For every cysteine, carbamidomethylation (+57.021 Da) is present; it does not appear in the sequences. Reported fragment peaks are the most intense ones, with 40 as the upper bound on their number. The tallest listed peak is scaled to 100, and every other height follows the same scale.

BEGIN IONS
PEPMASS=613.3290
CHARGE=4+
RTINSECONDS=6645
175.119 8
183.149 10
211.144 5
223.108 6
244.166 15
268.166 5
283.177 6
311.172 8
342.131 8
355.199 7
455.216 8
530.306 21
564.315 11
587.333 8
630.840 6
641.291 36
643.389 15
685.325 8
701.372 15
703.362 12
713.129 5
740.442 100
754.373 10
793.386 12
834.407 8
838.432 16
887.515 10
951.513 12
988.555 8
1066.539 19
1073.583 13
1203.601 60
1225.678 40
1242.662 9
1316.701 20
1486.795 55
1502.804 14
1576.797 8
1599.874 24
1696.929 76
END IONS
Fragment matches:
175.12,y1 +R
564.32,y4 +FIE
701.37,y5 +H
838.43,y6 +H
951.51,y7 +I
1066.54,y8 +D
1203.60,y9 +H
1316.70,y10 +L
1486.80,y12 +GL
1599.87,y13 +L
1696.93,y14 +P
311.17,b4
641.29,b7 +SQD
754.37,b8 +L
834.41,b9-NH3
283.18,a4
183.15,internal-LP-CO
211.14,internal-LP
268.17,internal-PLG
Sequence: PGGVSQDLPLGLLHDIHHFIER
How sure: high
Formula: C111H172N32O31
Theoretical neutral mass: 2449.2866 Da
Mass error: +0.1 ppm
Share of listed intensity explained: 55%
Stretches of unproven order: P1-V4, S5-D7, G11-L12, F19-E21

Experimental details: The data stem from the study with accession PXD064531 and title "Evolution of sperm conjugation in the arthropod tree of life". Sample details: organism: Cuerna striata; material: spermatostyles (pooled from several males); extract: SDS-PAGE gel slice, in-gel tryptic digest; fraction: gel slice 3. Proteins were cut into peptides with trypsin. Acquisition was done on Orbitrap Fusion Lumos.